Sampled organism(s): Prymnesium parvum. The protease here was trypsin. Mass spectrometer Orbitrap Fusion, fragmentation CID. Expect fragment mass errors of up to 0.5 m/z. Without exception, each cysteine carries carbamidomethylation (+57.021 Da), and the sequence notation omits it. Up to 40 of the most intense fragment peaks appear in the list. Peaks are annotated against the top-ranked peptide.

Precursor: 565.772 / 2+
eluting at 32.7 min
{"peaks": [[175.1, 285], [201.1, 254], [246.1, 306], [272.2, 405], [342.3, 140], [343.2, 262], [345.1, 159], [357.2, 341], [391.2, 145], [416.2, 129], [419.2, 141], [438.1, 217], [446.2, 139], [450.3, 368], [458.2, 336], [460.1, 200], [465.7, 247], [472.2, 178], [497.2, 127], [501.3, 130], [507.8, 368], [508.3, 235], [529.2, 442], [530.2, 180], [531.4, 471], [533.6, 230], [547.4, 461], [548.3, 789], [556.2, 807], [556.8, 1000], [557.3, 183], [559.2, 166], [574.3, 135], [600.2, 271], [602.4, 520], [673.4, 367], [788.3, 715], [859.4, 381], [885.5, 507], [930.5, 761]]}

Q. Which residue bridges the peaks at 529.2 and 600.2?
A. They sit 71.0 apart, and that matches alanine (A) (residue mass 71.0).

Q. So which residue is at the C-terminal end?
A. Residue: arginine (R).

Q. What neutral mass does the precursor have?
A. Applying (m/z − 1.00728) × 2 yields 1129.529 Da.

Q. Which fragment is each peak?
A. 175.1 [y1 +R], 246.1 [y2 +A], 345.1 [y3 +V], 416.2 [y4 +A], 531.4 [y5 +D], 602.4 [y6 +A], 673.4 [y7 +A], 788.3 [y8 +D], 859.4 [y9 +A], 930.5 [y10 +A], 465.7 [y10^2+], 201.1 [b2 +AE], 272.2 [b3 +A], 343.2 [b4 +A], 458.2 [b5 +D], 529.2 [b6 +A], 600.2 [b7 +A], 885.5 [b10 +DAV], 556.8 [p-H2O^2+], 530.2 [b6 isotope]

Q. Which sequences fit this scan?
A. AEAADAADAVAR [near certain]